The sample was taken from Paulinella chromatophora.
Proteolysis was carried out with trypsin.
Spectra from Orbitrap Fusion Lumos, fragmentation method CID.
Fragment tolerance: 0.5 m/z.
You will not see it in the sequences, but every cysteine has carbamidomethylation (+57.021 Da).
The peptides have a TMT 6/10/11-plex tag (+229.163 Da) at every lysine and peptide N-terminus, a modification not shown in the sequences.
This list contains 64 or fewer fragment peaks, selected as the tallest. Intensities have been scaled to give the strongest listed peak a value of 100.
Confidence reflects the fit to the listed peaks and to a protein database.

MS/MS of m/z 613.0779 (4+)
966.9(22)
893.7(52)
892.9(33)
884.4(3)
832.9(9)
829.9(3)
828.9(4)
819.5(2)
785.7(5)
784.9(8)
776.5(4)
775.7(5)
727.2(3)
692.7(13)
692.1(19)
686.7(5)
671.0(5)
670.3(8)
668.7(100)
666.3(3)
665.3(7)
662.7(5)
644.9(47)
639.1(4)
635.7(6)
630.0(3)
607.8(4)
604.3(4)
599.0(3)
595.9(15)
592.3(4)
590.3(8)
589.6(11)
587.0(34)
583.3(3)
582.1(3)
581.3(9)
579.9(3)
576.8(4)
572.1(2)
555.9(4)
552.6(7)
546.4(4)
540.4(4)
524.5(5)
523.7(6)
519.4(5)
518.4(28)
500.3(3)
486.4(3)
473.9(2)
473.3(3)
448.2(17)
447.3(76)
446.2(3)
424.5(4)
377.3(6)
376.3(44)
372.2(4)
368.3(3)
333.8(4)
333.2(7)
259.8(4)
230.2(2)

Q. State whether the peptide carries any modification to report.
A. The answer is no.

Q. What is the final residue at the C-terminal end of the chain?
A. K, that is, lysine.

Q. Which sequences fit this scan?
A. FFAEEEKNDSEFAAK
Estimated confidence: near certain
Alternatives: nothing close

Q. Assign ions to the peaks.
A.
376.3	y1+
447.3	y2+
518.4	y3+
555.9	y8++
692.1	y14+++
670.3	b7++
784.9	b9++
892.9	b11++
966.9	b12++
500.3	y3-H2O+
448.2	y2+ M+1
519.4	y3+ M+1

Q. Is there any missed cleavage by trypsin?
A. Cleavage did not occur after K7; the total is 1.

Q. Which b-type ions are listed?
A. b7, b9, b11 and b12.